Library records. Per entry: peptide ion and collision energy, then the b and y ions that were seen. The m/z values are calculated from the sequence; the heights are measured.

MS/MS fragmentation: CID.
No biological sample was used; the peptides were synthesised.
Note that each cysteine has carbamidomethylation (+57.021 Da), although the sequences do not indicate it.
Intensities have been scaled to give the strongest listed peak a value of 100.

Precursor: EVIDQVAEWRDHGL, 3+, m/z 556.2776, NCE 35
229.118 2 b2
392.198 5 y6(2+)
456.720 9 y7(2+)
457.229 4 b4
492.238 17 y8(2+)
541.773 12 y9(2+)
597.310 2 y5
605.802 10 y10(2+)
663.315 100 y11(2+)
719.857 29 y12(2+)
768.365 1 b13(2+)

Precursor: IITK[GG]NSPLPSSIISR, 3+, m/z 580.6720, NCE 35
227.175 13 b2
262.151 2 y2
328.223 2 b3
375.235 11 y3
380.222 89 y7(2+)
386.222 1 b6(2+)
434.748 2 b7(2+)
436.764 1 y8(2+)
485.290 7 y9(2+)
488.319 6 y4
491.290 12 b8(2+)
528.806 6 y10(2+)
539.816 2 b9(2+)
570.361 4 b4
575.351 5 y5
626.848 2 b11(2+)
662.383 8 y6
683.390 3 b12(2+)
684.404 5 b5
706.896 7 y12(2+)
739.932 5 b13(2+)
757.420 100 y13(2+)
759.436 62 y7
771.436 5 b6
783.448 1 b14(2+)
813.962 5 y14(2+)
868.489 2 b7
872.520 2 y8
969.573 2 y9
981.573 24 b8

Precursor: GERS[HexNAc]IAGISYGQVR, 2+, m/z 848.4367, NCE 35
343.172 7 b3
402.246 2 y3
459.267 4 y4
622.331 5 y5
633.284 4 b4
647.817 1 b11(2+)
709.363 18 y6
755.405 100 y12(2+)
761.381 2 b13(2+)
817.405 5 b6
819.926 5 y13(2+)
822.447 5 y7
874.427 2 b7
879.468 19 y8
950.505 22 y9
987.511 5 b8
1063.589 15 y10
1074.543 4 b9
1237.606 2 b10
1294.627 2 b11
1353.701 22 y11
1422.686 5 b12
1521.754 13 b13

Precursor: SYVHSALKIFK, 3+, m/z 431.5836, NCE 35
251.103 11 b2
350.171 1 b3
403.760 3 y7(2+)
407.265 3 y3
472.290 14 y8(2+)
500.285 1 b9(2+)
521.824 100 y9(2+)
535.360 2 y4
574.262 1 b5
603.356 4 y10(2+)
758.383 1 b7
806.513 6 y7

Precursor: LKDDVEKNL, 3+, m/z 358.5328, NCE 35
132.102 6 y1
236.624 11 b4(2+)
242.186 3 b2
246.145 3 y2
252.145 4 y4(2+)
286.158 31 b5(2+)
301.679 8 y5(2+)
350.679 15 b6(2+)
374.240 22 y3
414.727 6 b7(2+)
416.706 3 y7(2+)
472.240 100 b4
480.753 29 y8(2+)
503.282 64 y4
571.309 7 b5
602.351 3 y5
828.446 1 b7

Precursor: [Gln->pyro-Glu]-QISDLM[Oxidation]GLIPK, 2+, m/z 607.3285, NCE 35
244.166 56 y2
357.250 27 y3
427.182 4 b4
451.754 1 y8(2+)
495.270 12 y9(2+)
527.355 19 y5
540.266 8 b5
674.391 13 y6
687.302 17 b6
744.323 4 b7
787.475 3 y7
857.407 41 b8
902.502 1 y8
970.491 100 b9

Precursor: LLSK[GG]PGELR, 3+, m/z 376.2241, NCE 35
227.175 22 b2
278.676 10 b4(2+)
286.164 35 y5(2+)
288.203 5 y2
314.207 1 b3
327.203 2 b5(2+)
355.713 2 b6(2+)
407.233 3 y6(2+)
417.246 3 y3
450.749 100 y7(2+)
474.267 8 y4
476.777 13 b8(2+)
507.291 15 y8(2+)
556.345 7 b4
571.320 30 y5

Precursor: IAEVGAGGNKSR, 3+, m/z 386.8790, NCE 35
175.119 4 y1
185.128 23 b2
252.648 3 y4(2+)
262.151 7 y2
281.159 4 y5(2+)
309.670 16 y6(2+)
314.171 7 b3
345.188 6 y7(2+)
373.699 22 y8(2+)
413.239 3 b4
423.233 25 y9(2+)
449.243 3 b10(2+)
470.261 7 b5
487.754 71 y10(2+)
492.759 2 b11(2+)
504.289 2 y4
523.273 100 y11(2+)
541.298 4 b6
561.310 5 y5
598.320 1 b7
618.332 11 y6
689.369 1 y7
746.390 6 y8

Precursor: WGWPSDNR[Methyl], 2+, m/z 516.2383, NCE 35
189.135 1 y1
244.108 6 b2
301.648 4 y5(2+)
303.178 11 y2
394.688 17 y6(2+)
430.187 43 b3
505.237 3 y4
527.240 1 b4
602.289 100 y5
729.299 8 b6
788.369 6 y6
845.390 3 y7

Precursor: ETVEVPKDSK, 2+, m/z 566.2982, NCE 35
234.145 96 y2
330.166 4 b3
349.172 8 y3
451.253 31 y8(2+)
459.209 15 b4
493.245 4 b9(2+)
501.777 15 y9(2+)
574.320 88 y5
673.388 38 y6
802.430 38 y7
898.452 100 b8
901.499 19 y8
985.484 4 b9

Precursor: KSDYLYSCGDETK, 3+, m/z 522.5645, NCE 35
248.160 18 y2
304.158 4 b5(2+)
331.161 2 b3
355.145 31 y6(2+)
377.203 4 y3
385.690 25 b6(2+)
398.661 92 y7(2+)
429.206 34 b7(2+)
480.192 40 y8(2+)
492.230 10 y4
494.225 18 b4
509.221 24 b8(2+)
536.734 3 y9(2+)
537.732 4 b9(2+)
549.251 71 y5
595.245 5 b10(2+)
607.309 100 b5
618.266 1 y10(2+)
659.766 15 b11(2+)
709.282 45 y6
710.290 49 b12(2+)
719.296 2 y12(2+)
770.372 55 b6
796.314 72 y7
857.404 12 b7
959.378 9 y8